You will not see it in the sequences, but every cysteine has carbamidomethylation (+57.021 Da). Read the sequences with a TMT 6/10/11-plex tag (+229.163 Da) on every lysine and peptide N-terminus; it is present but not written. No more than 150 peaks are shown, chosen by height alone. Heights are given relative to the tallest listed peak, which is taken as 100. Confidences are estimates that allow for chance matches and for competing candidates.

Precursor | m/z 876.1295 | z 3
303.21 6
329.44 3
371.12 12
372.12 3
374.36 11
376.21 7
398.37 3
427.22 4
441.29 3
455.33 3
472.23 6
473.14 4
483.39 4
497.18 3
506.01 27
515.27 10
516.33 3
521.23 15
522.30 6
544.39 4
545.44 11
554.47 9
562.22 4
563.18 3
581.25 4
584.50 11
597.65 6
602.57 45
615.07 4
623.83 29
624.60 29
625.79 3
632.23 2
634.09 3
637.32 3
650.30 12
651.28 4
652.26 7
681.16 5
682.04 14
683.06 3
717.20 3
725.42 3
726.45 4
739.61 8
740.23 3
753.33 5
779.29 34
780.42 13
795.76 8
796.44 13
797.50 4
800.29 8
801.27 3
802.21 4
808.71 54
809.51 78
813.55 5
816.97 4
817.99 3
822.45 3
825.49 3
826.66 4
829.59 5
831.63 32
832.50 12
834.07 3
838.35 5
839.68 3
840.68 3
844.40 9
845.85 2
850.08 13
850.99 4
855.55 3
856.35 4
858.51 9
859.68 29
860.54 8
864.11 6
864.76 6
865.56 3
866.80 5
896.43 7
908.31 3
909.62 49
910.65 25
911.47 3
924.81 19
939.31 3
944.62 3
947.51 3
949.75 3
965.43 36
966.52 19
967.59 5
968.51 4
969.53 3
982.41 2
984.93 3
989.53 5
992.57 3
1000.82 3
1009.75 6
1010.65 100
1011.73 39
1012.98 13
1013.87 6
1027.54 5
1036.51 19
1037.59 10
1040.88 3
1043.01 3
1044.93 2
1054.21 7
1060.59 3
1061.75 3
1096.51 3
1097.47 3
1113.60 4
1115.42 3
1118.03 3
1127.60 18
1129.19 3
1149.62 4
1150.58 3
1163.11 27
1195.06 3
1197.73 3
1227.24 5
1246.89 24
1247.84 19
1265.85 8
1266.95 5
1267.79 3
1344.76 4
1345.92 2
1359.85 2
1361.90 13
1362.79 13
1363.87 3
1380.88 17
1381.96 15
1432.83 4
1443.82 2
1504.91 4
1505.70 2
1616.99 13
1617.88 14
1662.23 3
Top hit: VSVSPPITPSADPIAWEEFAQR
Est. probability: 99%
Lower-ranked matches: n/a
Molecular formula: C117[13C]4H185N28[15N]O36
Calculated mass: 2625.3642 Da
Explained intensity: 58%
Bond coverage: 16 of 21
Organism: Paratrimastix pyriformis
Observed mass: 2625.367 Da
Order taken from the database: V1-V3, P13-I14, Q21-R22
Peak assignments: 303.21 y2, 374.36 y3, 506.01 b8^2, 515.27 b3, 516.33 b3 iso1, 521.23 y4, 522.30 y4 iso1, 554.47 b9^2, 584.50 b4-H2O, 602.57 b4, 623.83 y10^2, 650.30 y5, 651.28 y5 iso1, 779.29 y6, 780.42 y6 iso1, 796.44 b6, 797.50 b6 iso1, 808.71 y14^2, 831.63 b15^2, 859.68 y15^2, 909.62 b7, 910.65 b7 iso1, 924.81 b16^2, 965.43 y7, 966.52 y7 iso1, 1010.65 b8, 1011.73 b8 iso1, 1012.98 y18^2, 1036.51 y8, 1037.59 y8 iso1, 1246.89 y10, 1247.84 y10 iso1, 1265.85 b11, 1266.95 b11 iso1, 1361.90 y11, 1362.79 y11 iso1, 1380.88 b12, 1381.96 b12 iso1, 1432.83 y12, 1616.99 y14, 1617.88 y14 iso1

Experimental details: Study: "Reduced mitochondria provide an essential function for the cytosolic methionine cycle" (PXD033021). The sample was prepared from Paratrimastix pyriformis. Recorded for this sample: material: cells; tmt channels: differential centrifugation subcellular fractions (LOPIT). Cleaved with trypsin. Mass spectrometer Orbitrap Fusion, fragmentation CID. Fragment tolerance: 0.5 m/z.